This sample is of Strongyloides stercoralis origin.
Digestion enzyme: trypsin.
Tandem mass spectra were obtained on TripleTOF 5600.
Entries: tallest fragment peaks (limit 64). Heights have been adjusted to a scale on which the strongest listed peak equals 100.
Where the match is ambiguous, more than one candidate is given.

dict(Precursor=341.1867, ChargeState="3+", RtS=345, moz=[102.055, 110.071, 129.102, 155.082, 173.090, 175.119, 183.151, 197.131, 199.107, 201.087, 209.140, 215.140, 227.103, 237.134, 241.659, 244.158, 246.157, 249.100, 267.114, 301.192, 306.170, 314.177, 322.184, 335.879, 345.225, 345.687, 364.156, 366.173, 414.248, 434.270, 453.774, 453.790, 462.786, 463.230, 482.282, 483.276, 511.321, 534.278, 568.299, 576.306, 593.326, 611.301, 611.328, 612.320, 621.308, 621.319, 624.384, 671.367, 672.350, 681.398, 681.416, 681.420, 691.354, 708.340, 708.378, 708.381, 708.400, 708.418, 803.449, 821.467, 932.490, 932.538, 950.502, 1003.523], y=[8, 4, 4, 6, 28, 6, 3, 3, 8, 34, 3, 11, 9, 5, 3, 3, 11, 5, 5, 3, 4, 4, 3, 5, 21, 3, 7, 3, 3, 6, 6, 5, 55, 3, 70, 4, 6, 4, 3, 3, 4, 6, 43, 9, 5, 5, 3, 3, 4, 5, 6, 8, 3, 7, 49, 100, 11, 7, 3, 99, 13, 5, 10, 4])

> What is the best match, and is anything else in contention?
AELPEHVAR [0.99]

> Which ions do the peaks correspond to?
175.119 (y1), 246.157 (y2), 345.225 (y3), 482.282 (y4), 611.328 (y5), 306.170 (y5^2+), 708.378 (y6), 821.467 (y7), 950.502 (y8), 201.087 (b2), 593.326 (y5-H2O), 691.354 (y6-NH3), 345.687 (y6-H2O^2+), 803.449 (y7-H2O), 932.490 (y8-H2O), 173.090 (a2), 199.107 (int(PE-CO)), 209.140 (int(HV-CO)), 227.103 (int(PE)), 237.134 (int(HV)), 463.230 (int(PEHV)), 102.055 (imm. E), 110.071 (imm. H)

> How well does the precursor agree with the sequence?
The m/z calculates to 341.1857, so the error is +3.0 ppm.

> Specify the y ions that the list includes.
y1, y2, y3, y4, y5, y6, y7 and y8.

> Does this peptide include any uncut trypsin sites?
Zero.

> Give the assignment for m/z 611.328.
m/z 611.328 represents y5, namely the last 5 residues (EHVAR), charge 1+.